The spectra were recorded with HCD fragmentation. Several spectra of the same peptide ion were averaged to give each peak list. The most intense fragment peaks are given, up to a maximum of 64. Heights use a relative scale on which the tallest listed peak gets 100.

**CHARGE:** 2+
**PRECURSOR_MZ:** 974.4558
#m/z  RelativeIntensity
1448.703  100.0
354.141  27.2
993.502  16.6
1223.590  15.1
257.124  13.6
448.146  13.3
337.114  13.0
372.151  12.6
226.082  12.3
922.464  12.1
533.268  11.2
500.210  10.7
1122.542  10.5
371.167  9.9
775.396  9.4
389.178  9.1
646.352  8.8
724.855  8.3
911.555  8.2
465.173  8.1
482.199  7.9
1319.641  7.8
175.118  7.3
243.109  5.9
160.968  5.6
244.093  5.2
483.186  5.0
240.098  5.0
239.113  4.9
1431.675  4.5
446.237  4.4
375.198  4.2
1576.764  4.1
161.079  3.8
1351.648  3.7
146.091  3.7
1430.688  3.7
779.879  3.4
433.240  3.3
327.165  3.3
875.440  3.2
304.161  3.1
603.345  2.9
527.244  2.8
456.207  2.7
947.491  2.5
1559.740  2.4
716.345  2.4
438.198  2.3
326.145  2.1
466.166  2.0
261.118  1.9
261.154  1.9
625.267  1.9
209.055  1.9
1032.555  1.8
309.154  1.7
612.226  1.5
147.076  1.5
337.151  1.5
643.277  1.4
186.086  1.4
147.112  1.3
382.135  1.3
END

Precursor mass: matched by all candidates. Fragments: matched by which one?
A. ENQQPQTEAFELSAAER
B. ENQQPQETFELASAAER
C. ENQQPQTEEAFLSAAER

ENQQPQTEAFELSAAER, labeled A. b and y ions matched in the spectrum: 18 for A, 14 for B and 16 for C.

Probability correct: 99%
Marked peaks: 175.12 [y1]; 226.08 [b2-H2O]; 243.11 [internal-NQ]; 244.09 [b2]; 257.12 [internal-QQ]; 304.16 [y2]; 309.15 [internal-PQT-H2O]; 327.17 [internal-PQT]; 354.14 [b3-H2O]; 371.17 [internal-NQQ]; 372.15 [b3]; 375.20 [y3]; 446.24 [y4]; 456.21 [internal-PQTE]; 482.20 [b4-H2O]; 483.19 [b4-NH3]; 500.21 [b4]; 527.24 [internal-PQTEA]; 533.27 [y5]; 646.35 [y6]; 716.35 [y13-NH3++]; 724.86 [y13++]; 775.40 [y7]; 779.88 [y14-H2O++]; 922.46 [y8]; 993.50 [y9]; 1122.54 [y10]; 1223.59 [y11]; 1351.65 [y12]; 1430.69 [y13-H2O]; 1431.68 [y13-NH3]; 1448.70 [y13]; 1559.74 [y14-NH3]; 1576.76 [y14]